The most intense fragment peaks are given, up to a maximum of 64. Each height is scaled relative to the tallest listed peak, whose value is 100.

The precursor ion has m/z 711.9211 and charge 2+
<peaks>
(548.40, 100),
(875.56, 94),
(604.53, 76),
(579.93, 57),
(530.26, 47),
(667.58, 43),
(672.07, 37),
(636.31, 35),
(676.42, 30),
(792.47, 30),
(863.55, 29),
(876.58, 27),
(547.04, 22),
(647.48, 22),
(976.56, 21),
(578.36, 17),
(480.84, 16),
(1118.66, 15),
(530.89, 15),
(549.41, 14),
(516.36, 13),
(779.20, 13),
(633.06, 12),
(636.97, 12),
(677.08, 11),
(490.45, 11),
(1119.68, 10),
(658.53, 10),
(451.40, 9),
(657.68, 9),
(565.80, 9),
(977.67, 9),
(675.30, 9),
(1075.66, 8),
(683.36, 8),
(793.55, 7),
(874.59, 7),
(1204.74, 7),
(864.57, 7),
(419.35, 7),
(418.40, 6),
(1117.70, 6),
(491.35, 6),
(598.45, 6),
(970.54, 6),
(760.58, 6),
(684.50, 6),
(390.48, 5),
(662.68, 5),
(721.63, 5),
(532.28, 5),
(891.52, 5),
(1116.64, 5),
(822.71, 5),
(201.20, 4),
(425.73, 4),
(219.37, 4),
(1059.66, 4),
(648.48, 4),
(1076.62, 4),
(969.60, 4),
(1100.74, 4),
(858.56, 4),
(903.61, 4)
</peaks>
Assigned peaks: 451.40 y1 +K(+304.21), 548.40 y2 +P, 891.52 y5 +DID, 419.35 b1 +(+304.21)-N, 532.28 b2 +L, 647.48 b3 +D, 760.58 b4 +I, 875.56 b5 +D, 530.26 y2-H2O, 874.59 y5-NH3, 858.56 b5-NH3, 549.41 y2 M+1, 648.48 b3 M+1, 876.58 b5 M+1
Candidates, best first:
#1 (+304.21)-NLDIDPK(+304.21) (0.95)
Monoisotopic mass: 1421.8340 Da | Precursor error: -4.4 ppm | Matched intensity: 33% | Bonds covered: 6 of 6 | Residues whose order the peaks leave open: none

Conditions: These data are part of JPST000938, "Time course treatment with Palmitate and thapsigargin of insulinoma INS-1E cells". Species sampled: Rattus rattus. The protease here was trypsin. Mass spectrometer: LTQ Orbitrap Velos. Fragmentation method: CID. Fragment m/z values are accurate only to about 0.5.